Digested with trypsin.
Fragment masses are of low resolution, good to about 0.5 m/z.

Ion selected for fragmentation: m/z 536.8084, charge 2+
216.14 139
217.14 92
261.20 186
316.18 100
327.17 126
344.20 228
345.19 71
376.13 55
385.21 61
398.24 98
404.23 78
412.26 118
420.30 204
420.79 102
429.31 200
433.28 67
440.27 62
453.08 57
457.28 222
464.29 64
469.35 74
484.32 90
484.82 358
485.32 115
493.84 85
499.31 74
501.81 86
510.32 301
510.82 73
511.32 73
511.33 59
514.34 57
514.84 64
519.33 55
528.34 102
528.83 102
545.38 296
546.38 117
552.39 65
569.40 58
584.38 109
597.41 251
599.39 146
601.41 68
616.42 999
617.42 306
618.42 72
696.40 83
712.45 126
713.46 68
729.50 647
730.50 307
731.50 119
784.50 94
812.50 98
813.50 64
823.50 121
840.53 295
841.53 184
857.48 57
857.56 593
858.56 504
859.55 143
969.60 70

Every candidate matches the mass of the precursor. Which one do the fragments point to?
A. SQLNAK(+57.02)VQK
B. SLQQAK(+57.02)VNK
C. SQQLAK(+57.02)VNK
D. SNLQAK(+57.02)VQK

Best fit: C
Counting the matched b and y ions gives 5 for A, 7 for B, 12 for C and 2 for D.

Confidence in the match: 90%
Peak assignments: y2 +NK = 261.20 | y4 +K(+57.02)V = 545.38 | y5 +A = 616.42 | y6 +L = 729.50 | y7 +Q = 857.56 | b2 +SQ = 216.14 | b3 +Q = 344.20 | b4 +L = 457.28 | b6 +AK(+57.02) = 713.46 | b7 +V = 812.50 | y5-NH3 = 599.39 | y6-NH3 = 712.45 | y7-NH3 = 840.53 | b3-NH3 = 327.17 | b4-NH3 = 440.27 | b5-H2O = 510.32 | b6-NH3 = 696.40 | a3 = 316.18 | a7 = 784.50 | y7++ or a4 = 429.31 | y4 isotope = 546.38 | y5 isotope = 617.42 | y6 isotope = 730.50 | b7 isotope = 813.50 | y7-NH3 isotope = 841.53